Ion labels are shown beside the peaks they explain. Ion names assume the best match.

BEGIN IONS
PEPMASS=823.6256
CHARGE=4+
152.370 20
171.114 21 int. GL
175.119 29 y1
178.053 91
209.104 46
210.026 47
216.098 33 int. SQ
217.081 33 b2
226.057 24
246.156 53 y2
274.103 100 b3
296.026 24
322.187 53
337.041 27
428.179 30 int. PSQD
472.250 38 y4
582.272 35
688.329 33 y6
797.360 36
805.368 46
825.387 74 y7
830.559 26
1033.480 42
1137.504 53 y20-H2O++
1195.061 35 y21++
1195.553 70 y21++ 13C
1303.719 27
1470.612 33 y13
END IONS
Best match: SEGLSQEATPSQDLIQHSC(+57.02)SPVDHSEPEAR
Estimated probability: 0.90
Formula: C134H211N41O54S
Intensity explained: 54%
Protein match: Ubiquitin carboxyl-terminal hydrolase 36 (Usp36, B1AQJ2)
Position in protein: 899-928
Species: Mus musculus

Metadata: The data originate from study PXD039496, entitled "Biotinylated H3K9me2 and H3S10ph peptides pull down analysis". Species: Mus musculus. Mouse spermatogonial stem cells were differentiated in vitro for 48 h by co-culture with testicular somatic cells, and lysates were used for pull-down with biotinylated histone H3 peptides. Unmodified H3, H3K9me2 and H3S10ph peptide baits (three replicates each) were compared to identify modification-specific binding proteins. Sample details: strain: EGFP-SSC cell line; material: spermatogonial stem cell lysate; treatment: H3K9me2 peptide bait; time: 48 h differentiation co-culture; extract: biotin-streptavidin peptide pull-down, on-bead digest. Enzyme used for proteolysis: trypsin. Instrument for these spectra: Orbitrap Fusion Lumos. Where isotope peaks gave a fragment's charge, it was converted to its singly charged m/z.